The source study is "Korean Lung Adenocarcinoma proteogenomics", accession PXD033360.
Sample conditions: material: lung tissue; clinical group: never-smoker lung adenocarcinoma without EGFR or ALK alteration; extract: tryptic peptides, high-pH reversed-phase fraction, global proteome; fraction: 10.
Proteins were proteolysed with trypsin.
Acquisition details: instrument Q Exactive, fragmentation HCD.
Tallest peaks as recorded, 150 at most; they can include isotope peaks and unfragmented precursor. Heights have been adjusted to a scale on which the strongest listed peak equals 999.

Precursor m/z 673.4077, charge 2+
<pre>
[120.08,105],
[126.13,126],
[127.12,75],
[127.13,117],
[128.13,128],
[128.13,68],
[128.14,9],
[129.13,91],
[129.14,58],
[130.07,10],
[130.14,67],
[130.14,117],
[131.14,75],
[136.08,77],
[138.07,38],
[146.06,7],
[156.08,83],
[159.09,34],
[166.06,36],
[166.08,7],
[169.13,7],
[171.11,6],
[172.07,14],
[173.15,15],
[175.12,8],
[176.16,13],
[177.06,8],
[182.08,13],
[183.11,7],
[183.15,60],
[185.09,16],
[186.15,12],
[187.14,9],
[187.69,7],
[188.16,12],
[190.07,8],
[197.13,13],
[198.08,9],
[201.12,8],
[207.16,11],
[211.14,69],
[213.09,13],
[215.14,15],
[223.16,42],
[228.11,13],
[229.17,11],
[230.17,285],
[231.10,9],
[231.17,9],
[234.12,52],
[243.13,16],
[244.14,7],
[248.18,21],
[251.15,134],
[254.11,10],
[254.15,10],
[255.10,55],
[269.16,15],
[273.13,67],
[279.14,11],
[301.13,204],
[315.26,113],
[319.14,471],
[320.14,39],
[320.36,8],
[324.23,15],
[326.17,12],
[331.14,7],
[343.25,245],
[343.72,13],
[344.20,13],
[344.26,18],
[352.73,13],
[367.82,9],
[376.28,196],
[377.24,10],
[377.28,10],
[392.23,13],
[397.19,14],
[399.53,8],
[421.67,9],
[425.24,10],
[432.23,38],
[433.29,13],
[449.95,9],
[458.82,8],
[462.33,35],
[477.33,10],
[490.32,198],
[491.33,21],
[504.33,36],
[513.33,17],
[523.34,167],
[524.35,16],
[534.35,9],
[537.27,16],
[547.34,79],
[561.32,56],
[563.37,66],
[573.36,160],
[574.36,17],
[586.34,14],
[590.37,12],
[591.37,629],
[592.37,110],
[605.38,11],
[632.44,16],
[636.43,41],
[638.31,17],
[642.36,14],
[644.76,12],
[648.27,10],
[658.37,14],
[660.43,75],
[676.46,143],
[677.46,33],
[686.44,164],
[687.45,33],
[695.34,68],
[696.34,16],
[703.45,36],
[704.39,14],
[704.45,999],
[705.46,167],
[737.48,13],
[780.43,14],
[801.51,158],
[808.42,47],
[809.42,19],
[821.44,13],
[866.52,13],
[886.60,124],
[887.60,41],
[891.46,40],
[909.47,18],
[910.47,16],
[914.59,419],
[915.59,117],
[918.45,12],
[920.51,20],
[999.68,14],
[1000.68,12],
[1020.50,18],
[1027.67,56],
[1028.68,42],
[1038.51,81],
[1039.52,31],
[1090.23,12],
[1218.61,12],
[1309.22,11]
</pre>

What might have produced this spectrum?
(tmt)-LFTLPLLHY (prob. 99%)

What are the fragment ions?
  704.45 b4
  591.37 b3
  319.14 y2
  914.59 b6
  230.17 tag ion
  343.25 b1
  301.13 y2-H2O
  490.32 b2
  705.46 b4 M+1
  686.44 b4-H2O
  573.36 b3-H2O
  801.51 b5
  676.46 a4
  251.15 LH internal
  128.13 tag reporter
  126.13 tag reporter
  886.60 a6
  915.59 b6 M+1
  130.14 tag reporter
  127.13 tag reporter
  315.26 a1
  592.37 b3 M+1
  120.08 imm. F
  129.13 tag reporter
  136.08 imm. Y
  127.12 tag reporter
  131.14 tag reporter
  211.14 LP internal
  128.13 tag reporter
  130.14 tag reporter
  563.37 a3
  183.15 LP-CO internal
  129.14 tag reporter
  1027.67 b7
  1028.68 b7 M+1
  223.16 LH-CO internal
  887.60 a6 M+1
  320.14 y2 M+1
  432.23 y3
  462.33 a2
  677.46 a4 M+1
  687.45 b4-H2O M+1
  491.33 b2 M+1
  344.26 b1 M+1
  574.36 b3-H2O M+1
  324.23 LPL internal
  215.14 TL internal
  642.36 y5
  999.68 a7
  197.13 TL-H2O internal
  182.08 y1
  1000.68 a7 M+1
  231.17 tag ion M+1
  128.14 tag reporter
  187.14 TL-CO internal

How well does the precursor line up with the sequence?
m/z (calc) = 673.4077; error = 0.0 ppm.

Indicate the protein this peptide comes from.
Leucine-rich repeat-containing protein 47 (LRRC47, Q8N1G4), residues 46 to 54.

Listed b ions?
b1, b2, b3, b4, b5, b6 and b7.

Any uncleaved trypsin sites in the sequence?
None.